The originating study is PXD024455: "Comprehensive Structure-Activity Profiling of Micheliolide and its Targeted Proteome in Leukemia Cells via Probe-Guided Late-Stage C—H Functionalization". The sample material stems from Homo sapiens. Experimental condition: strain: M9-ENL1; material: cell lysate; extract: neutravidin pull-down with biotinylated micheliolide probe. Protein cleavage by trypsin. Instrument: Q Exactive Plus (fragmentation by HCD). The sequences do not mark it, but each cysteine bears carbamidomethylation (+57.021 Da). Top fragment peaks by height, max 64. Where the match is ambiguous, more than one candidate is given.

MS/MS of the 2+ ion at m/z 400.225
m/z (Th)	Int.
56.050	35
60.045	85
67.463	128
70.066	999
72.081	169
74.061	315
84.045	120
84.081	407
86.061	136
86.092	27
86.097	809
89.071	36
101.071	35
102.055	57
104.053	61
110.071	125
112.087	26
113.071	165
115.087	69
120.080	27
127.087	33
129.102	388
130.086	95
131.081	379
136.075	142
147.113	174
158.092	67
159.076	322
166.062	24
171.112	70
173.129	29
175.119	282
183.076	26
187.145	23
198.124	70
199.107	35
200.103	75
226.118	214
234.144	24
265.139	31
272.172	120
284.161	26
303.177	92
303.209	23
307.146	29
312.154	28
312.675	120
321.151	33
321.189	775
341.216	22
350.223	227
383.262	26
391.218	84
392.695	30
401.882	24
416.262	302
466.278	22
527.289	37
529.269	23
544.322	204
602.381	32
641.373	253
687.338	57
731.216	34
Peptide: GTPQIQR
Confidence: 0.98
Calculated monoisotopic mass: 798.4348 Da; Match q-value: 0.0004; Source protein: Rho GTPase-activating protein 25 (ARHGAP25, P42331); Position in protein: 334-340; Protein's organism: Homo sapiens; Precursor neutral mass: 798.435 Da
Fragment ions:
y1 175.119
y2 303.177
y3 416.262
y4 544.322
y5 641.373
y5^2+ 321.189
b2 159.076
y1-17 158.092
y4-17 527.289
y5-17^2+ 312.675
a2 131.081
precursor-18^2+ 391.218
internal TP-28 171.112
internal PQ-28 198.124
internal TP 199.107
internal PQ 226.118
imm P 70.066
imm T 74.061
imm Q-17 84.045
imm L/I 86.097
imm Q 101.071
imm R-17 112.087